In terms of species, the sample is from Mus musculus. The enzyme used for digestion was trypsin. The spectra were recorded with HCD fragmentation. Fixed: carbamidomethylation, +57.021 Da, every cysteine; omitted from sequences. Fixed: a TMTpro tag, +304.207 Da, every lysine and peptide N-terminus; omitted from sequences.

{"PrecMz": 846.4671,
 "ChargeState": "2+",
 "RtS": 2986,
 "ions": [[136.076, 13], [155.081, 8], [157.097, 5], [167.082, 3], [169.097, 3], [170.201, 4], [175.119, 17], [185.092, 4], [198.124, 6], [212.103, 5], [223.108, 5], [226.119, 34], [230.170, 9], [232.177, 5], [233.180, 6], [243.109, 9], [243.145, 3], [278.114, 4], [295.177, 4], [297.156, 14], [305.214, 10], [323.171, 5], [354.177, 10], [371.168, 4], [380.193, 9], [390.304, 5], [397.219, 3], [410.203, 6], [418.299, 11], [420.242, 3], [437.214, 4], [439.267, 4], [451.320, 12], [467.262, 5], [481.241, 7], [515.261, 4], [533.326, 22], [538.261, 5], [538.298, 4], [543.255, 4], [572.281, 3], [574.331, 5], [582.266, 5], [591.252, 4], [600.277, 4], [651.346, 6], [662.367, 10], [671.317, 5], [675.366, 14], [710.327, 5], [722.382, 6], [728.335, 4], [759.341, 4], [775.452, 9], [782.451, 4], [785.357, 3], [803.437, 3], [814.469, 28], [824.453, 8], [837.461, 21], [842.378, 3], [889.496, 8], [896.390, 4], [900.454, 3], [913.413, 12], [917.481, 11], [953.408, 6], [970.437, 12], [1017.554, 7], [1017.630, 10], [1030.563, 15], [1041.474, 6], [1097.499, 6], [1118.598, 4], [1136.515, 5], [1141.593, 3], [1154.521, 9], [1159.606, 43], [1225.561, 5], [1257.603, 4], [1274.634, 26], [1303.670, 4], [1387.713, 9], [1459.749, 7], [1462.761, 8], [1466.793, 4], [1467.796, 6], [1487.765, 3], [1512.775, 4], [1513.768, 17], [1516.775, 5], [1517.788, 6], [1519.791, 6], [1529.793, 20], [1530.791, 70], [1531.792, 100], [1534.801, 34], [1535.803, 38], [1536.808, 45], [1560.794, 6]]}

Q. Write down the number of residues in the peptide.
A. 12 residues.

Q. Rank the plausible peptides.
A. LDELNQTGQTLR, 99%

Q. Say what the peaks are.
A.
175.119,y1
574.331,y5
803.437,y7
917.481,y8
1030.563,y9
1159.606,y10
1274.634,y11
418.299,b1
533.326,b2
662.367,b3
775.452,b4
889.496,b5
1017.554,b6
1118.598,b7
1303.670,b9
900.454,y8-NH3
1141.593,y10-H2O
1257.603,y11-NH3
1387.713,b10-NH3
390.304,a1
837.461,p-H2O++
305.214,whole tag

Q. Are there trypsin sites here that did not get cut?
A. No site was missed.